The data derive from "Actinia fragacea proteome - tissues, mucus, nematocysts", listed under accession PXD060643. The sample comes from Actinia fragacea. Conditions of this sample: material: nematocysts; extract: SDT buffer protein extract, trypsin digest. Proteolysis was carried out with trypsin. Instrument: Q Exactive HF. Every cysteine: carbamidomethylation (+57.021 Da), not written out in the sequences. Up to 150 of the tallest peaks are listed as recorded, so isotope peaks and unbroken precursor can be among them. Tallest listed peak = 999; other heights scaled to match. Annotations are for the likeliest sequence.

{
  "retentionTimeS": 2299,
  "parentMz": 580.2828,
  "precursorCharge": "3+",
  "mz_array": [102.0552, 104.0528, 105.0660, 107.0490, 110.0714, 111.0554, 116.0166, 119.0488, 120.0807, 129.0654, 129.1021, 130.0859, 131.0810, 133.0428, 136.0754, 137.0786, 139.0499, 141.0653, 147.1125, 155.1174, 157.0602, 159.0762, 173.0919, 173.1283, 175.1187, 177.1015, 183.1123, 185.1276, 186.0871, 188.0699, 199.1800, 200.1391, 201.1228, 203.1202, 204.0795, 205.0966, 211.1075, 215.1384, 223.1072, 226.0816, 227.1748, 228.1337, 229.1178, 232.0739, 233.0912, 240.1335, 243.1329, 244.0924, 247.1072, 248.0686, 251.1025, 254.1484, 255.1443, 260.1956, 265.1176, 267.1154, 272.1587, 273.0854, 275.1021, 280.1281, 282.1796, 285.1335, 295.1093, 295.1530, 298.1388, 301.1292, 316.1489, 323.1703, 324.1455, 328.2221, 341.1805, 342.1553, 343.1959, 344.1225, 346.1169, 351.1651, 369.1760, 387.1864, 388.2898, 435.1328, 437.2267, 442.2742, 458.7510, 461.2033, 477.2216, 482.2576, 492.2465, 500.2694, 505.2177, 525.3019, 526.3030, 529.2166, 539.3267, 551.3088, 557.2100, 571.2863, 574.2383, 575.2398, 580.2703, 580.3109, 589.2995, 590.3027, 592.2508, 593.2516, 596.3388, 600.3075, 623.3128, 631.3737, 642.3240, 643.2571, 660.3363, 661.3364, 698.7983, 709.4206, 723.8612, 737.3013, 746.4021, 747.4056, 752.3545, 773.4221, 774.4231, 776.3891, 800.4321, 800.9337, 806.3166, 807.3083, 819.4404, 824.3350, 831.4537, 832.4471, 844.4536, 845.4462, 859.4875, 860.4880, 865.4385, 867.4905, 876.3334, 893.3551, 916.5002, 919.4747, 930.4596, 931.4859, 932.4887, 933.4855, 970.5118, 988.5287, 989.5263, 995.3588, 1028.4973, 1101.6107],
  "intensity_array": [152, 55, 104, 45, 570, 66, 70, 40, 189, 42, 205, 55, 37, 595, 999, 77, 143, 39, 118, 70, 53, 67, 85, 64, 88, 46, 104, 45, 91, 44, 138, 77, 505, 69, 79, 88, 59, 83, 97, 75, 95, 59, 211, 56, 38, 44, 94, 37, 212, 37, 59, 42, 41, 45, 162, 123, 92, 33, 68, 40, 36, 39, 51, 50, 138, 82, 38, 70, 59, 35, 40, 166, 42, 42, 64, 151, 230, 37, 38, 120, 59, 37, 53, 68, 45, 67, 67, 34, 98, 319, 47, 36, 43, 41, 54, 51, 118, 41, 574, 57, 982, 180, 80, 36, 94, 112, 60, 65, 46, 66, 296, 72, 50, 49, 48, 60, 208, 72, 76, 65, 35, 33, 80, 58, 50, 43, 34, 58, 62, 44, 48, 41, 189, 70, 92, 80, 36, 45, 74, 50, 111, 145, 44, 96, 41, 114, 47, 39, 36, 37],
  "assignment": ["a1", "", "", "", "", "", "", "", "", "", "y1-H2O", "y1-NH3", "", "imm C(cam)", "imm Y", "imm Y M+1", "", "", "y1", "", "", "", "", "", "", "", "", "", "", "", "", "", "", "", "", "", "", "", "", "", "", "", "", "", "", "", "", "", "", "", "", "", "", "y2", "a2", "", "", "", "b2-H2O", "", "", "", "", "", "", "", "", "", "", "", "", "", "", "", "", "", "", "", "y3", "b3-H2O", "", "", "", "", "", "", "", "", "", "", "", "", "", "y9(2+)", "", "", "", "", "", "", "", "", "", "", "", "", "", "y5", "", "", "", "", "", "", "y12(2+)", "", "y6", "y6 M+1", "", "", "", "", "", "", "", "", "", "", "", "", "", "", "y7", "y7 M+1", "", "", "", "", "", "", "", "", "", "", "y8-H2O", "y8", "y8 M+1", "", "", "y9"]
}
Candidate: EYCANLEIDNEKLK 0.99
Modified residues: only the fixed ones; Molecular formula: C74H119N19O27S; Calculated monoisotopic mass: 1737.8244 Da; Cleavages seen: 9 of 13; Observed mass: 1737.827 Da